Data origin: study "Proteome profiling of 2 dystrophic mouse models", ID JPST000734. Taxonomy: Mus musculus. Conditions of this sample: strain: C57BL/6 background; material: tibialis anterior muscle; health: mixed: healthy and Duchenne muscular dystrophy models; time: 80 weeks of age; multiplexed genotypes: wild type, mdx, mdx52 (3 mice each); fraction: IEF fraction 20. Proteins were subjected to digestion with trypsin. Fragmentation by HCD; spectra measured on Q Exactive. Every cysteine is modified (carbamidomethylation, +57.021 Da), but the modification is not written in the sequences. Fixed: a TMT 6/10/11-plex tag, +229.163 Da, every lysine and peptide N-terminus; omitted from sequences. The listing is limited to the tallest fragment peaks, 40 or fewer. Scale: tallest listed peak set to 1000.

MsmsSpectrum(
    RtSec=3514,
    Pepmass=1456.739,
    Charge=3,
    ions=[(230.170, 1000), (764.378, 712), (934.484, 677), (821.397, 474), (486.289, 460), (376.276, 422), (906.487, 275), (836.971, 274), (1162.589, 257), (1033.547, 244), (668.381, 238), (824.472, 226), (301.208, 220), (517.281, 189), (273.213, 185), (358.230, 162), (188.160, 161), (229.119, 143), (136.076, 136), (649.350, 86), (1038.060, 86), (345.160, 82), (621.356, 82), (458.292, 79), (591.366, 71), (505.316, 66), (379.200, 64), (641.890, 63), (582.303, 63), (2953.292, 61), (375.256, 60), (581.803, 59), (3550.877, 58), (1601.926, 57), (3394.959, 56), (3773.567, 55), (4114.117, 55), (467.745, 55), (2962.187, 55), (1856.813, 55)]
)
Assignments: 136.076 = imm(Y), 229.119 = internal-VE, 230.170 = intact tag, 273.213 = a1, 301.208 = b1, 345.160 = internal-ICA, 358.230 = b2, 376.276 = y1, 458.292 = a3, 486.289 = b3, 505.316 = y2, 591.366 = y6^2+, 621.356 = a4, 641.890 = y7^2+, 649.350 = b4, 668.381 = y3, 764.378 = b5, 821.397 = b6, 824.472 = y5, 836.971 = y10^2+, 906.487 = a7, 934.484 = b7, 1033.547 = b8, 1038.060 = y14^2+, 1162.589 = b9
Candidate sequences:
* AGQYDGLVELATICALCNDSSLDFNETKGVYEK - 0.99
Modified residues: only the fixed ones | Chemical formula: C182[13C]12H306N43[15N]3O63S2 | Calculated mass: 4367.1910 Da | Intensity explained: 86% | Protein's organism: Mus musculus | Order taken from the database: L10-D19, S20-D23, F24-E26, G29-V30